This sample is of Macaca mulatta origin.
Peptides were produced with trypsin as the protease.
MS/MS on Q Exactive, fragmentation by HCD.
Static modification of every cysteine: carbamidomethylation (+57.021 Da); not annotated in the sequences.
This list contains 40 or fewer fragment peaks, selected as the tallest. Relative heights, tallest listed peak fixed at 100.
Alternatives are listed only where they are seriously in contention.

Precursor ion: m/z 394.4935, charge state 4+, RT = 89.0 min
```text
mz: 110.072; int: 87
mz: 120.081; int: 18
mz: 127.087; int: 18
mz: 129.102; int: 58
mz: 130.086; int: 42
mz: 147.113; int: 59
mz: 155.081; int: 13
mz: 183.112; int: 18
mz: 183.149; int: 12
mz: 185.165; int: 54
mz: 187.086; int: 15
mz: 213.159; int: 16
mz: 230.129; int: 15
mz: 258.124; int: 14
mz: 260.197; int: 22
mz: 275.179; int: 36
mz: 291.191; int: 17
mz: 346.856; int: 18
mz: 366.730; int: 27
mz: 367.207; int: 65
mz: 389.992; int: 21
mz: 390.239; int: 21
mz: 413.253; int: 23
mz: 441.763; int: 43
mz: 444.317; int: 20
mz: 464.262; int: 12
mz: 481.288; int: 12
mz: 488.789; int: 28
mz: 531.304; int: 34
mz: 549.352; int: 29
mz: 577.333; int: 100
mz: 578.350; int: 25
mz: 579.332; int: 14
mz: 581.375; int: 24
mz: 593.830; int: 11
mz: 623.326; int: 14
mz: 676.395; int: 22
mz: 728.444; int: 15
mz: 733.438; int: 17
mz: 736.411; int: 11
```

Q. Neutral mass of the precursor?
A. Result 1573.945 Da; calc: (m/z − 1.00728) × 4.

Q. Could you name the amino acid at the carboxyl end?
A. K = lysine.

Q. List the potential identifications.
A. QVRPIVGPFHAILK
Confidence in the match: 0.99

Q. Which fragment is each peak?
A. 147.113 -> y_1 | 260.197 -> y_2 | 444.317 -> y_4 | 581.375 -> y_5 | 291.191 -> y_5++ | 728.444 -> y_6 | 413.253 -> y_7++ | 441.763 -> y_8++ | 481.288 -> b_4 | 129.102 -> y_1-H2O | 130.086 -> y_1-NH3 | 367.207 -> b_3-NH3 | 464.262 -> b_4-NH3 | 733.438 -> b_7-NH3 | 366.730 -> b_7-H2O++ | 488.789 -> b_9-H2O++ | 389.992 -> parent-H2O++++ | 390.239 -> parent-NH3++++ | 127.087 -> int. GP-CO | 155.081 -> int. GP | 185.165 -> int. IV-CO | 213.159 -> int. IV | 110.072 -> imm H | 120.081 -> imm F

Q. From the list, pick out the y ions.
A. y1, y2, y4, y5, y6, y7 and y8.

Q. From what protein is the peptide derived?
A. Fibulin-1 (FBLN1, F6PLV7), residues 662 to 675.